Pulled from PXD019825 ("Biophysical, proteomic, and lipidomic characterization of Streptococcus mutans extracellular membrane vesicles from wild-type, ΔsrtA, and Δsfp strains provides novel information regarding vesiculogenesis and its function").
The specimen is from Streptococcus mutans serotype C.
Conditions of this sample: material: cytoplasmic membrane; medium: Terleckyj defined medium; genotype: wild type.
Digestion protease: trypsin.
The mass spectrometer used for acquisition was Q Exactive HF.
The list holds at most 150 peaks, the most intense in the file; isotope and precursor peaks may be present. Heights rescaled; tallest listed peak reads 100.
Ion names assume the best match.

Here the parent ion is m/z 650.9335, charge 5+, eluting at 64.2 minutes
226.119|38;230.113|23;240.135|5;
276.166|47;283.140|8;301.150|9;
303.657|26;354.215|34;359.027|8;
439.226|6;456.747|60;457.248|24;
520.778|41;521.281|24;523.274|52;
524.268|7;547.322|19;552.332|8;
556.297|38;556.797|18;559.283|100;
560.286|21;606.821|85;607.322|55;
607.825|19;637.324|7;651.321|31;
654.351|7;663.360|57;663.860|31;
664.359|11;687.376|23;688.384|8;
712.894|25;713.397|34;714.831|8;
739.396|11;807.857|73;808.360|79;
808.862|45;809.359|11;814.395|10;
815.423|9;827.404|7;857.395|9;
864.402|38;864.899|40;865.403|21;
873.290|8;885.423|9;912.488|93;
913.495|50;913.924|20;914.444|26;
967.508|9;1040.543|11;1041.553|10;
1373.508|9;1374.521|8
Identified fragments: y(2) +TR 276.17 | y(5) +PGE 559.28 | y(6) +K 687.38 | y(7) +Q 815.42 | y(8) +P 912.49 | y(8) 2+ 456.75 | y(10) +GA 1040.54 | y(10) 2+ 520.78 | y(11) 2+ +A 556.30 | y(12) 2+ +T 606.82 | y(13) 2+ +I 663.36 | y(14) 2+ +V 712.89 | b(5) 547.32 | b(8) +KYE 967.51 | b(12) 2+ 714.83 | b(14) 2+ +AD 807.86 | b(15) 2+ +L 864.40 | b(16) 2+ +V 913.92 | y(13)-H2O 2+ 654.35 | PQ internal 226.12 | TAG internal 230.11 | TAGA internal 301.15 | PQK internal 354.22 | PQKPGE internal 637.32 | y(8) 2+ 13C 457.25 | y(10) 2+ 13C 521.28 | y(11) 2+ 13C 556.80 | y(5) 13C 560.29 | y(12) 2+ 13C 607.32 | y(12) 2+ 13C2 607.83 | y(13) 2+ 13C 663.86 | y(13) 2+ 13C2 664.36 | y(6) 13C 688.38 | y(14) 2+ 13C 713.40 | b(14) 2+ 13C 808.36 | b(14) 2+ 13C2 808.86 | b(14) 2+ 13C3 809.36 | b(15) 2+ 13C 864.90 | b(15) 2+ 13C2 865.40 | y(8) 13C 913.50 | y(10) 13C 1041.55
Leading candidate: KIYAAKYEDC[+57.0215]ADADLVVITAGAPQKPGETR (prob. 0.99)
Modified residues: carbamidomethylation on C10
Formula: C142H228N38O47S
Calculated mass: 3249.6340 Da
Precursor mass error: -0.9 ppm
Bonds covered: 15 of 29
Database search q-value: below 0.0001
Protein match: L-lactate dehydrogenase (ldh, P26283)
Observed mass: 3249.631 Da
Order taken from the database: K1-A5, K6-E8, D9-D12, A13-D14, G21-A22, P26-E28, T29-R30